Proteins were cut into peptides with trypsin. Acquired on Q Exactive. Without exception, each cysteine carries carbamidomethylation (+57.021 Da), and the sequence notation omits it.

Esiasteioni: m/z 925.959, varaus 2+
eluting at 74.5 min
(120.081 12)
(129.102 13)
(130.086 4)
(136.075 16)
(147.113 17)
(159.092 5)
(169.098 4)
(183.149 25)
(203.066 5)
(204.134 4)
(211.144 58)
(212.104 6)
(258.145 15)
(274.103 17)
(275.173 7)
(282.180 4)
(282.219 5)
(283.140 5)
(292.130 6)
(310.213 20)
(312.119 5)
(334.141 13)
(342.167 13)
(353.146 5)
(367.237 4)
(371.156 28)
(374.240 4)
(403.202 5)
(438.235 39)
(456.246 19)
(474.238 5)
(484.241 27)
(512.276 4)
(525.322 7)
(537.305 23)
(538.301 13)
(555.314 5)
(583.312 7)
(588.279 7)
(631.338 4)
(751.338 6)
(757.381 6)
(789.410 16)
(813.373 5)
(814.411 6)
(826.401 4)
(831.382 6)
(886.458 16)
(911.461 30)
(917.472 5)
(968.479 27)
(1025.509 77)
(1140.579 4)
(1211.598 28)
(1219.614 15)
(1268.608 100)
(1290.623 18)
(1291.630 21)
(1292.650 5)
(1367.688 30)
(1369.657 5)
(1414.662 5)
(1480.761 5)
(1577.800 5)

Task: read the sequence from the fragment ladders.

Precursor m/z = 925.959, charge = 2+, neutral mass = 1849.903 Da.

The y series is read from the C-terminus and starts from water plus a proton (19.018):
y1 147.113: +128.095 = K
y2 275.173: +128.060 = Q
y3 438.235: +163.062 = Y
y4 537.305: +99.070 = V
y6 757.381: +220.076 = possibly G + Y (order not shown)
y7 814.411: +57.030 = G
y8 911.461: +97.050 = P
y9 968.479: +57.018 = G
y10 1025.509: +57.030 = G
y11 1211.598: +186.089 = W
y12 1268.608: +57.010 = G
y13 1367.688: +99.080 = V
y14 1480.761: +113.073 = L/I
y15 1577.800: +97.039 = P
From the last y ion to the whole peptide (MH+): 273.11 = possibly C(+57.02) + L/I, or S + W (order not shown)

Start at 1.007 (a proton) and follow the b series from the N-terminus:
b2 203.066: +202.059 = possibly A + M, or D + S (order not shown)
b3 274.103: +71.037 = A
b4 371.156: +97.053 = P
b5 484.241: +113.085 = L/I
b6 583.312: +99.071 = V
b8 826.401: +243.089 = possibly D + Q, or E + N, or G + W (order not shown)

The steps fix {202.059}APLVGWGGPG{220.076}VYQK, where a mass stands for residues that they leave open. L = Leu or Ile.

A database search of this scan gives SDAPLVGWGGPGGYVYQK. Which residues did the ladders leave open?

Gap 202.059 -> SD (202.059)
Gap 220.076 -> GY (220.085)
Calculated mass 1849.900 Da; observed 1849.903 Da.

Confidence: 99%
Peak labels: y(12) = 1268.608, y(10) = 1025.509, int PL = 211.144, y(3) = 438.235, y(13) = 1367.688, y(8) = 911.461, b(4) = 371.156, y(11) = 1211.598, b(5) = 484.241, y(9) = 968.479, int PL-CO = 183.149, y(4) = 537.305, int PLV = 310.213, a(5) = 456.246, y(1) = 147.113, b(3) = 274.103, y(15) 2+ = 789.410, imm Y = 136.075, y(2)-NH3 = 258.145, y(1)-H2O = 129.102, b(6) = 583.312, y(2) = 275.173, int YQ = 292.130, y(6) = 757.381, int GGP = 212.104, y(7) = 814.411, y(14) = 1480.761, b(2) = 203.066, a(6) = 555.314, imm W = 159.092, int PGGYV = 474.238, b(4)-H2O = 353.146, y(15) = 1577.800, int AP = 169.098, y(1)-NH3 = 130.086, int PLVG = 367.237, int APL = 282.180, b(8) = 826.401